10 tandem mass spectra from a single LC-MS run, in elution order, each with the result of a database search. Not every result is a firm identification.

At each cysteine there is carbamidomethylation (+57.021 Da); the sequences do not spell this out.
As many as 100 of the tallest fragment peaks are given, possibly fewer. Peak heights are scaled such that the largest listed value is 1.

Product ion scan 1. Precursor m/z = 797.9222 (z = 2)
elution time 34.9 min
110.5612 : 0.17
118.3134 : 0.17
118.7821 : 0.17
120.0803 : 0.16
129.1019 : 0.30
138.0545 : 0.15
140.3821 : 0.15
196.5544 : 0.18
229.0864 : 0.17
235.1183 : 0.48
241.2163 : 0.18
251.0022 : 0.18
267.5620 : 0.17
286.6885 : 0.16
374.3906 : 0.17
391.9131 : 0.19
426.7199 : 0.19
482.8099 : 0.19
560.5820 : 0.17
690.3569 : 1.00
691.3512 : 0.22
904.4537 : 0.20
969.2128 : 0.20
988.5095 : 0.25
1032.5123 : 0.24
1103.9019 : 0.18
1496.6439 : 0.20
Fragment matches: 690.3569 y7+, 904.4537 y9+ +VD, 1032.5123 y10+ +Q, 129.1019 y1-H2O+
Candidate: SKPHIQVDIGGGQMK, 60%

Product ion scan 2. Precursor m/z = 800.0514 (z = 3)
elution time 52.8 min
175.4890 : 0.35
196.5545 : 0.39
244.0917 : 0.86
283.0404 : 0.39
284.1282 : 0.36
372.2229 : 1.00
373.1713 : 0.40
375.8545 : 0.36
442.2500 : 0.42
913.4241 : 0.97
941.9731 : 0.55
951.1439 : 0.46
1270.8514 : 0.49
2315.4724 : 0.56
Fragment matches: 372.2229 y3+ +PQK, 913.4241 y8+, 244.0917 b2+ +DQ, 373.1713 int(DSAV)
Candidate: DQDSAVQNLTVEGKPEDEAPQK, 60%

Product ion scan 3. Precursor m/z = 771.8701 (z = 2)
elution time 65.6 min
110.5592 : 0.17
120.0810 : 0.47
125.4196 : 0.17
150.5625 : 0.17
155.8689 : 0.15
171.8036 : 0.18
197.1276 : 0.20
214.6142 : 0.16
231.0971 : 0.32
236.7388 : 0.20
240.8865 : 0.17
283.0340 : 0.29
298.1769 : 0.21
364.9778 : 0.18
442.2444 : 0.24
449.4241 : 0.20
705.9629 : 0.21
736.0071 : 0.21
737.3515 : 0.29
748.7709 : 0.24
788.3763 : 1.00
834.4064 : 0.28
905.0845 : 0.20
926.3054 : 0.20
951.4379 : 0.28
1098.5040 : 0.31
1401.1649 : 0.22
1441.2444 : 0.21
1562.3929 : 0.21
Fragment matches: 788.3763 y8+, 951.4379 y9+ +Y, 1098.5040 y10+ +F, 197.1276 b2-H2O+, 298.1769 b3-H2O+, 737.3515 b6-H2O+, 834.4064 b7-H2O+, 231.0971 int(TE), 120.0810 imm(F)
Candidate: ITTEFYPEADGATK, 60%

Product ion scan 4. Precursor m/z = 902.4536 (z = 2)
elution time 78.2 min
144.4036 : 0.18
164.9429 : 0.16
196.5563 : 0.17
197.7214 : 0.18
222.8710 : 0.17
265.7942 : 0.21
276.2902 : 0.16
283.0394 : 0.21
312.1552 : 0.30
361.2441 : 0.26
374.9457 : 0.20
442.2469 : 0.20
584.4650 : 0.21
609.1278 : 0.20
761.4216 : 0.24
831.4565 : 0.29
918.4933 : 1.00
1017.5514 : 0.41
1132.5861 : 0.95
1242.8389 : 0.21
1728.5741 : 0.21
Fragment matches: 361.2441 y3+ +LTK, 831.4565 y8+, 918.4933 y9+ +S, 1017.5514 y10+ +V, 1132.5861 y11+ +D, 312.1552 b3-H2O+
Candidate: LSEENVDVSAGNDILTK, 90%
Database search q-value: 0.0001; From protein: RAB11 binding and LisH domain, coiled-coil and HEAT repeat containing (RELCH, A0A671VVC9)

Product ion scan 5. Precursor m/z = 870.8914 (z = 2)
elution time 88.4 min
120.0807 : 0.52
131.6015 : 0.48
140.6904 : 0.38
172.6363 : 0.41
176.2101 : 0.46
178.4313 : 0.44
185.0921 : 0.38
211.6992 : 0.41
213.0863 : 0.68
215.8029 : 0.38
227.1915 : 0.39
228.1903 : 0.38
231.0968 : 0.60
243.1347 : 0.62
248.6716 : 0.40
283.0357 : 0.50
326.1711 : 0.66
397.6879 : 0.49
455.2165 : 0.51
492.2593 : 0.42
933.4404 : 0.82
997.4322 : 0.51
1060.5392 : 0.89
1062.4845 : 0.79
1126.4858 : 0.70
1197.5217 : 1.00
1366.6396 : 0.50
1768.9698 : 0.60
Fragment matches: 492.2593 y4+, 997.4322 y8+, 1126.4858 y9+ +E, 1197.5217 y10+ +A, 231.0968 b2+ +ET, 933.4404 y8-CH4SO+, 1062.4845 y9-CH4SO+, 213.0863 b2-H2O+, 326.1711 b3-H2O+, 455.2165 b4-H2O+, 120.0807 imm(F)
Candidate: ETLEAAEDFQDAVM[Oxidation]R, 90%
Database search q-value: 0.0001

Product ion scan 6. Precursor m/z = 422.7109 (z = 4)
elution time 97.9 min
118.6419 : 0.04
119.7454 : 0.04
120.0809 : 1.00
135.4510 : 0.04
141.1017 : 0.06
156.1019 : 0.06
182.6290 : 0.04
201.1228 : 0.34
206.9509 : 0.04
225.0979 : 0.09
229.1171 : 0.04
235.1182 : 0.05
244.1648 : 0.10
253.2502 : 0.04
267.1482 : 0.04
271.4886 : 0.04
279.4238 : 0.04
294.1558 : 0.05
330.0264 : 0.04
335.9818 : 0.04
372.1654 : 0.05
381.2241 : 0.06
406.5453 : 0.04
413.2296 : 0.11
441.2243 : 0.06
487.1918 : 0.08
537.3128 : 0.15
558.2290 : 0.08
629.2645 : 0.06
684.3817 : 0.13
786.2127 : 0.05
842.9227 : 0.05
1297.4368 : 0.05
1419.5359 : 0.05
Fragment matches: 244.1648 y2+ +PK, 381.2241 y3+ +H, 537.3128 y5+ +GV, 684.3817 y6+ +F, 229.1171 b2+ +DI, 201.1228 a2+, 225.0979 int(SH), 235.1182 int(HP), 294.1558 int(GVH), 372.1654 int(SHF), 441.2243 int(FGVH), 487.1918 int(SHFD), 120.0809 imm(F)
Candidate: DISHFDAAFFGVHPK, 90%
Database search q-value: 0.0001; From protein: Fatty acid synthase (FASN, A0A671VFH0)

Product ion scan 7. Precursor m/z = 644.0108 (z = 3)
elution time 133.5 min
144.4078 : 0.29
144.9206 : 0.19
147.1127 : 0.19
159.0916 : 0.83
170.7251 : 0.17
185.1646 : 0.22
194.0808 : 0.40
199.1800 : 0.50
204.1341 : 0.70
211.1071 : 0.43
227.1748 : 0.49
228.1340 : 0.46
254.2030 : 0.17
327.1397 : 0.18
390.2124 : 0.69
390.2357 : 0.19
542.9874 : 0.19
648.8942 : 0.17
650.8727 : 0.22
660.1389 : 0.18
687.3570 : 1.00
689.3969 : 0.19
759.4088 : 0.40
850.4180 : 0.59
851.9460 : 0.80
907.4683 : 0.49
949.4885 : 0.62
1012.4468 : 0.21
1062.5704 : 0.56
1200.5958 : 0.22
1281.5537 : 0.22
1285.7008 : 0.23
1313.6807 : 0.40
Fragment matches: 147.1127 y1+ +K, 204.1341 y2+ +G, 390.2124 y3+ +W, 689.3969 y6+ +VSL, 650.8727 y12++, 851.9460 y15++ +WTD, 228.1340 b2+ +VQ, 907.4683 y16-NH3++, 211.1071 b2-NH3+, 159.0916 imm(W)
Candidate: VQWTDAERAAIVSLWGK, 90%
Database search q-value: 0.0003; From protein: Ba1 globin, like (HBE1, A0A671UR14)
Probably mixed in: LLIVYPWTQR (2+, m/z 644.87): 227.1748 b2+, 687.3570 y5+, 850.4180 y6+, 949.4885 y7+, 1062.5704 y8+

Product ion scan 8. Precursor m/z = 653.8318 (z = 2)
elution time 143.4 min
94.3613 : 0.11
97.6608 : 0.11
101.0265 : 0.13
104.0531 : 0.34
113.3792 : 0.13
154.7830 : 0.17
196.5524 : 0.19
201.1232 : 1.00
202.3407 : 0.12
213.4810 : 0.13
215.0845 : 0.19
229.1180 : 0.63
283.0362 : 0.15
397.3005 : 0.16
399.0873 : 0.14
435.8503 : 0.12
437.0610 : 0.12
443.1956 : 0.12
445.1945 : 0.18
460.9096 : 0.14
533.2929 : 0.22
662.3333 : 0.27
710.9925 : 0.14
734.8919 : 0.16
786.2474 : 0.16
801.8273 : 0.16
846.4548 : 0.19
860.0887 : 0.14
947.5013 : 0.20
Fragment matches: 533.2929 y5+, 662.3333 y6+ +E, 846.4548 y8+ +AL, 947.5013 y9+ +T, 229.1180 b2+ +DL, 443.1956 b4-H2O+, 201.1232 a2+, 445.1945 int(LESD), 104.0531 imm(M)
Candidate: DLMTALESDLAK, 90%
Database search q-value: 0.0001; From protein: Desmoplakin (DSP, A0A671Y523)

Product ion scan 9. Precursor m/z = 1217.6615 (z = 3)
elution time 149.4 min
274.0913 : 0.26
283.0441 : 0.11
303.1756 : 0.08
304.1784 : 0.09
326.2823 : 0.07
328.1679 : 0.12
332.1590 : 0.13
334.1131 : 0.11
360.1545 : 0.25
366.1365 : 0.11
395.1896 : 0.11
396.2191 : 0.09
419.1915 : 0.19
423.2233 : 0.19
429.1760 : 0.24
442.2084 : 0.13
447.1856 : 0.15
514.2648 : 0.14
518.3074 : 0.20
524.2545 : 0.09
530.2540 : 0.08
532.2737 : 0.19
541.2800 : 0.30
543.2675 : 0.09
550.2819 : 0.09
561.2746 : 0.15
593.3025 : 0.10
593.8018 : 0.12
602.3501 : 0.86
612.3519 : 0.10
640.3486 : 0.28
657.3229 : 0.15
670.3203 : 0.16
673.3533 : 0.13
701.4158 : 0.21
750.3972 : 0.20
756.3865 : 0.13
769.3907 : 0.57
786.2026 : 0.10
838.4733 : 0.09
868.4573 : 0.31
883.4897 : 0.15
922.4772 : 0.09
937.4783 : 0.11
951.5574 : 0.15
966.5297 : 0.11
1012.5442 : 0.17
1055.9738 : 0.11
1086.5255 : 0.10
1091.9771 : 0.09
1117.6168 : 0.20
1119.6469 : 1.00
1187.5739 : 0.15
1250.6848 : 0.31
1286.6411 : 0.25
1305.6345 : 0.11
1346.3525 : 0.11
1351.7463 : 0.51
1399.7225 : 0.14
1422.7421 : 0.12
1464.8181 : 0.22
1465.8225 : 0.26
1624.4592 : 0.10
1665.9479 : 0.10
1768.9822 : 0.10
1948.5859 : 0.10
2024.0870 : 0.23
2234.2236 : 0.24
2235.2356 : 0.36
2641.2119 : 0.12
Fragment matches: 602.3501 y6+, 701.4158 y7+ +V, 838.4733 y8+ +H, 951.5574 y9+ +L, 1119.6469 y11+ +PA, 1250.6848 y12+ +M, 1351.7463 y13+ +T, 1464.8181 y14+ +I, 2024.0870 y19+, 1012.5442 y19++, 2234.2236 y21+ +PL, 1117.6168 y21++, 541.2800 b5+, 640.3486 b6+ +V, 769.3907 b7+ +E, 868.4573 b8+ +V, 524.2545 b5-NH3+, 937.4783 b9-H2O+, 1286.6411 b12-H2O+, 1399.7225 b13-H2O+, 612.3519 a6+, 328.1679 int(PVM), 360.1545 int(PDF), 423.2233 int(PLPD), 442.2084 int(PVMN), 447.1856 int(PDFS), 518.3074 int(PALHV), 657.3229 int(PLPDFS), 670.3203 int(PVMNVE), 673.3533 int(PDFSLI), 1465.8225 y14+ isotope, 2235.2356 y21+ isotope
Candidate: VPVMNVEVSTFTIPLPDFSLITMPALHVPSALSK, 90%
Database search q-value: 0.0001

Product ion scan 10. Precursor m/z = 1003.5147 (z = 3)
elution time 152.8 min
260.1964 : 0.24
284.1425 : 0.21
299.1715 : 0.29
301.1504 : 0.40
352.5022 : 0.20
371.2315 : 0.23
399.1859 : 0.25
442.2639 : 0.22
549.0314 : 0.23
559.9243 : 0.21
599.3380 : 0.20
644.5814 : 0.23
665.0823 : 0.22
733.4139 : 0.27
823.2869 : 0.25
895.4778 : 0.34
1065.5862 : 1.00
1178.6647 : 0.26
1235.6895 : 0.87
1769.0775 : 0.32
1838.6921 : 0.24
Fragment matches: 260.1964 y2+ +LK, 895.4778 y7+, 1065.5862 y9+ +GL, 1178.6647 y10+ +L, 1235.6895 y11+ +G, 301.1504 b3+ +SVN, 371.2315 y3-H2O+, 299.1715 int(IGQ), 399.1859 int(PSVD)
Candidate: SVNPSVDIGQIEGAFMQGLGLYTLEELK, 60%

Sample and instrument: Taxonomy: Sparus aurata. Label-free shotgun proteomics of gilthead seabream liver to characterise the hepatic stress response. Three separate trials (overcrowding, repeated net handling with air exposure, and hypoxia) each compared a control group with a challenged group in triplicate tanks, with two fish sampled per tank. Conditions of this sample: material: liver; trial: overcrowding; time: 54 days. The proteins were cleaved with trypsin. Instrument used: Q Exactive.